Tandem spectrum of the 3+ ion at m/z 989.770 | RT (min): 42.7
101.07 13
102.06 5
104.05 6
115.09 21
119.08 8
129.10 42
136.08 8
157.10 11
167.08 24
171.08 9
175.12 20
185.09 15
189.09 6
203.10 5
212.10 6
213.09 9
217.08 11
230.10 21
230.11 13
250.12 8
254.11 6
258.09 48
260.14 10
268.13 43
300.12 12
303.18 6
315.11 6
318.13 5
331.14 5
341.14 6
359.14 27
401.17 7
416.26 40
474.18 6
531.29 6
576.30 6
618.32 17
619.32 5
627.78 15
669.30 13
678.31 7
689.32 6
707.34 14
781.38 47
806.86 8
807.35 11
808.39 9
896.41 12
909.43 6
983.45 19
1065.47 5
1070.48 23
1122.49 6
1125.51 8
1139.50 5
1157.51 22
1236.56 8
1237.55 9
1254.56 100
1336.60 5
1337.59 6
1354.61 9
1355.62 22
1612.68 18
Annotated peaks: y1 = 175.12 | y2 = 303.18 | y3 = 416.26 | y4 = 531.29 | y5 = 618.32 | y6 = 781.38 | y7 = 896.41 | y8 = 983.45 | y9 = 1070.48 | y10 = 1157.51 | y11 = 1254.56 | y11(2+) = 627.78 | y12 = 1355.62 | y12(2+) = 678.31 | y14 = 1612.68 | y14(2+) = 806.86 | b2 = 260.14 | b7 = 707.34 | b8 = 808.39 | b9 = 909.43 | b11 = 1125.51 | b13 = 1354.61 | y10-18 = 1139.50 | y11-18 = 1236.56 | y11-17 = 1237.55 | b7-18 = 689.32 | b13-18 = 1336.60 | b13-17 = 1337.59 | b13-17(2+) = 669.30 | internal PS-28 = 157.10 | internal PS-18 = 167.08 | internal TS-18 = 171.08 | internal PS = 185.09 | internal TS = 189.09 | internal TT = 203.10 | internal TQ-18 = 212.10 | internal SE = 217.08 | internal PC[+57.0215]-28 = 230.10 | internal TQ = 230.11 | internal PC[+57.0215] = 258.09 | internal TSE-18 = 300.12 | internal TSE = 318.13 | internal PC[+57.0215]T = 359.14 | internal PSSSD = 474.18 | imm Q = 101.07 | imm E = 102.06 | imm M = 104.05 | imm Y = 136.08 | y14(2+)+i = 807.35
Best candidate: MKSSSSVTTSETQPC[+57.0215]TPSSSDYSDLQR as its M+1 isotope (90%)
Monoisotopic mass: 2965.2917 Da; Matched intensity: 81%; Bond coverage: 18 of 26; Order taken from the database: M1-K2, S3-V7, S10-E11, T12-Q13, P14-C15

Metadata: Organism(s): Homo sapiens. Sample conditions: material: peripheral blood mononuclear cells; treatment: untreated control; extract: nuclear proteins; method: Q Exactive LC-MS/MS. enzyme=trypsin. For these spectra the fragmentation method was HCD.